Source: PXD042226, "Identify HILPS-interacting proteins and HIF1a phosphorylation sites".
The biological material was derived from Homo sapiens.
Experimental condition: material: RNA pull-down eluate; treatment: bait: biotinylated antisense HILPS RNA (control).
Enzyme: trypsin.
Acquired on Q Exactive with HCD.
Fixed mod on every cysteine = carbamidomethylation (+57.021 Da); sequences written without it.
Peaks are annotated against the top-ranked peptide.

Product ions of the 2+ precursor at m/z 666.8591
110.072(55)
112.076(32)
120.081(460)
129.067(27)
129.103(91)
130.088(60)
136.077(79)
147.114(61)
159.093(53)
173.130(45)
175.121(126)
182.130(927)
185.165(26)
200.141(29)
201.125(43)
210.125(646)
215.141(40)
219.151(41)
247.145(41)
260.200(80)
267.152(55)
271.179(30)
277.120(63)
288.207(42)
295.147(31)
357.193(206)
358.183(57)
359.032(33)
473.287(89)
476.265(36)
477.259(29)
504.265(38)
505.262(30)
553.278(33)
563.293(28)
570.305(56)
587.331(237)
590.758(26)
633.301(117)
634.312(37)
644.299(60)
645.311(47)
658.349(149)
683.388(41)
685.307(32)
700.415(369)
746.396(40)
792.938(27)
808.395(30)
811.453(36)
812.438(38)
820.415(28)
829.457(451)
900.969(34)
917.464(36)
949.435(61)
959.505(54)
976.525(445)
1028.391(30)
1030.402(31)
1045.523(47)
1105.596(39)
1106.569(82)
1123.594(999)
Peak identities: no assignments
Peptide: unknown
Observed mass: 1331.704 Da